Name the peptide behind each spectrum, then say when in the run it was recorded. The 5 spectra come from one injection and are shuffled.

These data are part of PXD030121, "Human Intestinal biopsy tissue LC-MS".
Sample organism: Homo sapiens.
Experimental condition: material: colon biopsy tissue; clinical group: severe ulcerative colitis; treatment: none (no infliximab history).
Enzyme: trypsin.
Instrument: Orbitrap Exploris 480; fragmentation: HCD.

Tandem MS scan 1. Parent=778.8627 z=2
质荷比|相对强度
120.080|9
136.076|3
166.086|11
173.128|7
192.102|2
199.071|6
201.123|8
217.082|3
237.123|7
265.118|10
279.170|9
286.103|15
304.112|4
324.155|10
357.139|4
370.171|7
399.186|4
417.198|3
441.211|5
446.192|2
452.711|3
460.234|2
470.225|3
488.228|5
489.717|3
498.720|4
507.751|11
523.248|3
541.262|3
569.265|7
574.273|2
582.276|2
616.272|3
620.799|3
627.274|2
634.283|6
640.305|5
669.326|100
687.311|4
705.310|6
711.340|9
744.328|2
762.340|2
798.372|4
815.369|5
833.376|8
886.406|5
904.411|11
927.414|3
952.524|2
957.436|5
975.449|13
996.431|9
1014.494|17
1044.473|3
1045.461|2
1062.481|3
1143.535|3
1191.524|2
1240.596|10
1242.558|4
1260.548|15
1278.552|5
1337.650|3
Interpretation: YTPSGQAGAAASESLF (99%)
Fragment ions: y1 +F at 166.086 | y2 +L at 279.170 | y5 +SES at 582.276 | b2 +YT at 265.118 | b6 at 634.283 | b8 +AG at 762.340 | b9 +A at 833.376 | b10 +A at 904.411 | b11 +A at 975.449 | b12 +S at 1062.481 | b13 +E at 1191.524 | b14 +S at 1278.552 | b6-H2O at 616.272 | b7-H2O at 687.311 | b8-H2O at 744.328 | b9-H2O at 815.369 | b10-H2O at 886.406 | b11-H2O at 957.436 | b12-H2O at 1044.473 | b12-NH3 at 1045.461 | b14-H2O at 1260.548 | a2 at 237.123 | int(SES-H2O) at 286.103 | int(SES) at 304.112 | int(PSGQ) at 370.171 | int(SESL) at 417.198 | int(PSGQA) at 441.211 | F immonium at 120.080 | Y immonium at 136.076
Elution time: 54.2 minutes

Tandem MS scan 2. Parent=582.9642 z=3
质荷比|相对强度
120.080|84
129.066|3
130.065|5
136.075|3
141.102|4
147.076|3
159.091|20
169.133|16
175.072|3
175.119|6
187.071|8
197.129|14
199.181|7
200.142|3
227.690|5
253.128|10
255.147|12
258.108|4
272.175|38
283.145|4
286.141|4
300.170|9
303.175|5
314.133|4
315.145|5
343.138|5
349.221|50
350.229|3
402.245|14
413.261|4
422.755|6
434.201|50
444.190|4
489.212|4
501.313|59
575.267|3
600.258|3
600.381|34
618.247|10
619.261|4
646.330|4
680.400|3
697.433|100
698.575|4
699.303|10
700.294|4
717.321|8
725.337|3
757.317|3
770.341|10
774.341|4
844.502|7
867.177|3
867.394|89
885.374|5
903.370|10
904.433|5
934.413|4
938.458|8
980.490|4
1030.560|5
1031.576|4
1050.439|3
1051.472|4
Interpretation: SSWQEVGEFPVVVQR (99%)
Fragment ions: y1 +R at 175.119 | y2 +Q at 303.175 | y3 +V at 402.245 | y4 +V at 501.313 | y5 +V at 600.381 | y6 +P at 697.433 | y6^2+ at 349.221 | y7 +F at 844.502 | y7^2+ at 422.755 | y9 +GE at 1030.560 | b2 +SS at 175.072 | b4 +WQ at 489.212 | b5 +E at 618.247 | b6 +V at 717.321 | b7 +G at 774.341 | b8 +E at 903.370 | b9 +F at 1050.439 | y6-NH3 at 680.400 | b3-H2O at 343.138 | b6-H2O at 699.303 | b6-NH3 at 700.294 | b7-NH3 at 757.317 | b8-H2O at 885.374 | a2 at 147.076 | int(PV-CO) at 169.133 | int(GE) at 187.071 | int(PV) at 197.129 | int(QE) at 258.108 | int(EVG) at 286.141 | int(WQ) at 315.145 | int(WQE) at 444.190 | F immonium at 120.080 | W immonium at 159.091
Elution time: 67.8 minutes

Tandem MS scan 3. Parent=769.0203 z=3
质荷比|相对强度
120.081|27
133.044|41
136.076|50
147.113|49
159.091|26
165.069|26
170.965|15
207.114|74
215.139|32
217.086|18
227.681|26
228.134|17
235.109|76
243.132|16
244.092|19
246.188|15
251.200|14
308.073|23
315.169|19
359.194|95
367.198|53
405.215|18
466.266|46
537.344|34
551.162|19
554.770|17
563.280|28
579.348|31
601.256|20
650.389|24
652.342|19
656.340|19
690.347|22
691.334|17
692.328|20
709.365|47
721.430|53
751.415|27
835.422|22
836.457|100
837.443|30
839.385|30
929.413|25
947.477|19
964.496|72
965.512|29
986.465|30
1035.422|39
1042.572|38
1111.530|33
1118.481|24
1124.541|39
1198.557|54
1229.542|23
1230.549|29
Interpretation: AYIDNLM(+15.99)ADGTC(+57.02)QDAAIVGYK (99%)
Fragment ions: y1 +K at 147.113 | y3 +GY at 367.198 | y4 +V at 466.266 | y5 +I at 579.348 | y6 +A at 650.389 | y7 +A at 721.430 | y8 +D at 836.457 | y10 +C(+57.02)Q at 1124.541 | b2 +AY at 235.109 | b6 at 690.347 | y9-NH3 at 947.477 | a2 at 207.114 | int(ADG) at 244.092 | C(cam) immonium at 133.044 | Y immonium at 136.076
Elution time: 55.3 minutes

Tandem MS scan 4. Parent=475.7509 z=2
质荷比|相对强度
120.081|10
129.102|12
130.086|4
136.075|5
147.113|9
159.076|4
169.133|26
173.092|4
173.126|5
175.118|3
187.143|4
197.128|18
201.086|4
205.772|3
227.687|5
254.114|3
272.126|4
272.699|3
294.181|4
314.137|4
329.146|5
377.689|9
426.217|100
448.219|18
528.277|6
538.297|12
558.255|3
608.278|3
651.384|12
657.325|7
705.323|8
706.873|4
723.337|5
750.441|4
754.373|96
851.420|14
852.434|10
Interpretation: VPPESFFK (99%)
Fragment ions: y1 +K at 147.113 | y4 +SFF at 528.277 | y6 +PE at 754.373 | y6^2+ at 377.689 | y7 +P at 851.420 | y7^2+ at 426.217 | b2 +VP at 197.128 | b3 +P at 294.181 | b6 +ESF at 657.325 | y1-H2O at 129.102 | y1-NH3 at 130.086 | a2 at 169.133 | int(PPESF) at 558.255 | int(PPESFF) at 705.323 | F immonium at 120.081
Elution time: 40.9 minutes

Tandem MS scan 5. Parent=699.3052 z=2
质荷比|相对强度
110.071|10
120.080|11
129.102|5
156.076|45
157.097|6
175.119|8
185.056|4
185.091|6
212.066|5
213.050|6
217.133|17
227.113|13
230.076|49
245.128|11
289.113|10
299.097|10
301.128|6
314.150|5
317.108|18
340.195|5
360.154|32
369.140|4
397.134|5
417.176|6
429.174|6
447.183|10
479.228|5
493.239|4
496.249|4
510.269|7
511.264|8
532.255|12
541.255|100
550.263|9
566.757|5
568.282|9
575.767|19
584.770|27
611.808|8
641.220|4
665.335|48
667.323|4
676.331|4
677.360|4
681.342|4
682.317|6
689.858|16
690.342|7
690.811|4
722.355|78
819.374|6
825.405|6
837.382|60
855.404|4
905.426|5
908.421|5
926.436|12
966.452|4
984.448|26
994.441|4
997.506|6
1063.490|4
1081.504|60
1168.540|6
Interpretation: DNSPFDGPGGNLAH (99%)
Fragment ions: y1 +H at 156.076 | y2 +A at 227.113 | y3 +L at 340.195 | y5 +GN at 511.264 | y6 +G at 568.282 | y7 +P at 665.335 | y8 +G at 722.355 | y9 +D at 837.382 | y10 +F at 984.448 | y11 +P at 1081.504 | y11^2+ at 541.255 | y12 +S at 1168.540 | y12^2+ at 584.770 | b2 +DN at 230.076 | b3 +S at 317.108 | y9-H2O at 819.374 | y11-H2O at 1063.490 | y12-H2O^2+ at 575.767 | b2-H2O at 212.066 | b2-NH3 at 213.050 | b3-H2O at 299.097 | b4-NH3 at 397.134 | a3 at 289.113 | int(SP-CO) at 157.097 | int(SP) at 185.091 | int(PF-CO) at 217.133 | int(PF) at 245.128 | int(PFD) at 360.154 | int(PFDG) at 417.176 | int(SPFD) at 447.183 | H immonium at 110.071 | F immonium at 120.080
Elution time: 34.8 minutes